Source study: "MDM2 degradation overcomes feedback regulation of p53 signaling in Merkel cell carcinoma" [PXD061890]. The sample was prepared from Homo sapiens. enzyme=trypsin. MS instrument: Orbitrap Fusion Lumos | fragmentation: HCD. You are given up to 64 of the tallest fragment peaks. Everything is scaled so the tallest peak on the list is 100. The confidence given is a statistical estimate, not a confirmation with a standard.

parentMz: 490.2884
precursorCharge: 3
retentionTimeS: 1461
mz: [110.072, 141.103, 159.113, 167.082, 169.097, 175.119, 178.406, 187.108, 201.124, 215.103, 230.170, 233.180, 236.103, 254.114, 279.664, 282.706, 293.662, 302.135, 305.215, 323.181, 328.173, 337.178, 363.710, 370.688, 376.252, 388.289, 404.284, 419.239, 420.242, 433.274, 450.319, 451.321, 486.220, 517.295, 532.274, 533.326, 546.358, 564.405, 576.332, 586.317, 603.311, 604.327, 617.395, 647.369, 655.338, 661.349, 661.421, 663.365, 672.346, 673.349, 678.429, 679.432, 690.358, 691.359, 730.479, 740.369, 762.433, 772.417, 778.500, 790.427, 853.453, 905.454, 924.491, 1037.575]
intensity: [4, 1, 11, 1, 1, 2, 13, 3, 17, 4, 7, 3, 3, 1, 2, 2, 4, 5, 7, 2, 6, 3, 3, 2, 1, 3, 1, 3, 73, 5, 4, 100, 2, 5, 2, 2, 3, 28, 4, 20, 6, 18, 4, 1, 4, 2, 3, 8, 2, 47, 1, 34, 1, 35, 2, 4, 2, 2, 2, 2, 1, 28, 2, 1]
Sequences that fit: {"[TMTpro]-DPSSVDIK[TMTpro]": "99%"}
Modifications: a TMTpro tag on the N-terminus and a TMTpro tag on K8
Elemental formula: C52[13C]14H111N11[15N]4O21
Monoisotopic mass: 1467.8430 Da
Precursor error: +0.2 ppm
Backbone bonds with an ion: 7 of 7
Measured neutral mass: 1467.843 Da
Assignments:
mz,ion
159.113,int(SV-CO)
169.097,int(SV-H2O)
187.108,int(SV)
215.103,int(VD)
282.706,y2++
302.135,int(SVD)
305.215,whole tag
420.242,b1
433.274,y5++
451.321,y1
486.220,int(PSSVD)
517.295,b2
564.405,y2
576.332,a3
586.317,b3-H2O
604.327,b3
661.421,y3-H2O
663.365,a4
673.349,b4-H2O
679.432,y3
691.359,b4
762.433,a5
772.417,b5-H2O
778.500,y4
790.427,b5
905.454,b6